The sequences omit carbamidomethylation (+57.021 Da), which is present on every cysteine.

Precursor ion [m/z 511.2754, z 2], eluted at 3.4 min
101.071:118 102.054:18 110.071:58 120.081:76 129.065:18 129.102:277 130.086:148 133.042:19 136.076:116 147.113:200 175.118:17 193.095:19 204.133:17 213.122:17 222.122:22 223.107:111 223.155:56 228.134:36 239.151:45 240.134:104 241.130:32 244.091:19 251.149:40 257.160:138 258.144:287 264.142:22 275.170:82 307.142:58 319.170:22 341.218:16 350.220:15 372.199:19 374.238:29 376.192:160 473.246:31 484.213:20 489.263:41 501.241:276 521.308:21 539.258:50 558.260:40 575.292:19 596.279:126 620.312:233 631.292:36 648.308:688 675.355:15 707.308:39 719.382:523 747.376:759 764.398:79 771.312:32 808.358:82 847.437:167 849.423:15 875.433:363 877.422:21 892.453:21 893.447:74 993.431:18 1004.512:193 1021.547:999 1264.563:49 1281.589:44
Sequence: TRNEFVQK - 99%
Mods: none; Calculated monoisotopic mass: 1020.5352 Da; Cleavages seen: 6 of 7; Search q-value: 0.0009; Observed mass: 1020.536 Da
Matched peaks:
mz,ion
1021.547,parent
747.376,b6
648.308,b5
719.382,a6
875.433,b7
258.144,y2-NH3
129.102,y1-H2O
501.241,b4
620.312,a5
147.113,y1
847.437,a7
130.086,y1-NH3
257.160,y2-H2O
101.071,immonium Q
275.170,y2
764.398,y6
120.081,immonium F
228.134,int. VQ
241.130,b2-NH3
473.246,a4
374.238,y3
521.308,y4
484.213,b4-NH3
244.091,int. NE
372.199,b3
102.054,immonium E

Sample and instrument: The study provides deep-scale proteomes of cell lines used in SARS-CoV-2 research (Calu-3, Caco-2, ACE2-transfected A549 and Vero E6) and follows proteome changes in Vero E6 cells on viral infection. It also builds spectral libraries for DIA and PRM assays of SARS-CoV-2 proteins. Proteolysis: trypsin. Note that the instrument was Orbitrap Fusion Lumos.